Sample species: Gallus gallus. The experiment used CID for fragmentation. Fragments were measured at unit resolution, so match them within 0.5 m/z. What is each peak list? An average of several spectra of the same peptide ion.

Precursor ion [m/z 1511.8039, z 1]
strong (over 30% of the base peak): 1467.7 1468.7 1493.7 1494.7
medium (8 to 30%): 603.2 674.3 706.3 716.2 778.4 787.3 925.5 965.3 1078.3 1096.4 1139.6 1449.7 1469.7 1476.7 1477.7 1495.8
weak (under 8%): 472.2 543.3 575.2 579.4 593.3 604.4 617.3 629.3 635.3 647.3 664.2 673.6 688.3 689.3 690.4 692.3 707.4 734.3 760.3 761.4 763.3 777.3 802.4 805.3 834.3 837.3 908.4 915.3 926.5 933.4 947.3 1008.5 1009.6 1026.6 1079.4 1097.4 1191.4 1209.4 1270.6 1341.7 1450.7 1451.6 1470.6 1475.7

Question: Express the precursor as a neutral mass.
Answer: 1510.797 Da [(m/z − 1.00728) × 1].

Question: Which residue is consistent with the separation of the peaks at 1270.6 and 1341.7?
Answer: With a residue mass of 71.0, alanine (A) matches the gap of 71.1.

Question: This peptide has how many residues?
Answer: Residue count: 13.

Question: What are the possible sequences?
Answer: AVAMITFAQYLQR
Certainty: 99%

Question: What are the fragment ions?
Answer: a7+ (706.3) | y6+ (778.4) | b8-H2O+ (787.3) | y7+ (925.5) | y7+ iso1 (926.5) | b10+ (1096.4) | b10+ iso1 (1097.4) | y9+ (1139.6) | y10+ (1270.6) | y11+ (1341.7) | parent-H2O+ (1493.7) | parent-NH3+ (1494.7)

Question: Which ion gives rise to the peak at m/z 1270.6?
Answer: m/z 1270.6 is identified as y10+, representing the last 10 residues (MITFAQYLQR), charge 1+.

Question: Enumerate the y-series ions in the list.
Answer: y6, y7, y9, y10 and y11.